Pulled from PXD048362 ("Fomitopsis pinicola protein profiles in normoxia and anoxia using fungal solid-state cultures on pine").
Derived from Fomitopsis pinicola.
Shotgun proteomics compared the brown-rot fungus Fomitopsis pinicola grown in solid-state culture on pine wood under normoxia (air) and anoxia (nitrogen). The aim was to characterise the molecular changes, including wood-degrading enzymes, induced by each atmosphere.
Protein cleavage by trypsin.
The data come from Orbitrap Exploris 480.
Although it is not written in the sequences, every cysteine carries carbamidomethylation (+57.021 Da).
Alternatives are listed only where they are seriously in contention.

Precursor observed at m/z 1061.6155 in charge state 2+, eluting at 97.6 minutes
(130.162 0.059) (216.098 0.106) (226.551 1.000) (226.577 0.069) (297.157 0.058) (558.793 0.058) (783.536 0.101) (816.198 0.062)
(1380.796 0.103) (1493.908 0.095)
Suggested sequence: NTNVTVLGAGGGIGQPLSLLLK, low
Ions assigned:
(130.162 0.059)(none) (216.098 0.106)(b(2)) (226.551 1.000)(none) (226.577 0.069)(none) (297.157 0.058)(none) (558.793 0.058)(none) (783.536 0.101)(y(7)) (816.198 0.062)(none)
(1380.796 0.103)(y(15)) (1493.908 0.095)(y(16))